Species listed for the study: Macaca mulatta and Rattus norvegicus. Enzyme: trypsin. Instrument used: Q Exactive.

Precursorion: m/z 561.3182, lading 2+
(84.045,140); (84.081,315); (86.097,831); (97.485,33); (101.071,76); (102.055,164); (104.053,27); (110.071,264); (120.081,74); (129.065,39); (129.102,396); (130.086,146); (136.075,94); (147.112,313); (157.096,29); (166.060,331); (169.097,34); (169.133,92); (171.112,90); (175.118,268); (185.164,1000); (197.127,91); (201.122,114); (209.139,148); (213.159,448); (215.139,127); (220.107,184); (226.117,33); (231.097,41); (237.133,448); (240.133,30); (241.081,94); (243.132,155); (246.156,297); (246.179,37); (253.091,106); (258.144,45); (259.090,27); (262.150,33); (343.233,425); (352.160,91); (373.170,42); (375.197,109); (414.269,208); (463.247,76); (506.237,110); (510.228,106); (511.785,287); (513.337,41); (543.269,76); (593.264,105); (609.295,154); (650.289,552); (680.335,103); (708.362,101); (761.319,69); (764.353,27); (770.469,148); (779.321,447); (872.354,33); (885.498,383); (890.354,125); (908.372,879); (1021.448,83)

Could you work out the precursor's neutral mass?
Neutral mass = 2 × (m/z − 1.00728) = 1120.622 Da.

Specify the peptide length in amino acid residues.
It has 11 residues.

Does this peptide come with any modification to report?
Negative.

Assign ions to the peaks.
- y1 +K, 147.112
- y2 +V, 246.179
- y3 +P, 343.233
- y4 +A, 414.269
- y5 +V, 513.337
- y8 +SAV, 770.469
- y9 +D, 885.498
- y10^2 +H, 511.785
- b2 +VH, 237.133
- b3 +D, 352.160
- b5 +SA, 510.228
- b6 +V, 609.295
- b7 +V, 708.362
- y1-18, 129.102
- y1-17, 130.086
- a2, 209.139
- internal SAV-18, 240.133
- internal SAV, 258.144
- internal DSAV, 373.170
- imm. K-17, 84.081
- imm. H, 110.071

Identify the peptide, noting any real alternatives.
1. VHDSAVVAPVK - confident
Likely also present: VLEEGSMEAR (2+), giving y1 175.118, b2 213.159, y2 246.156, y3 375.197, y4 506.237, y5 593.264, y6 650.289, y8 908.372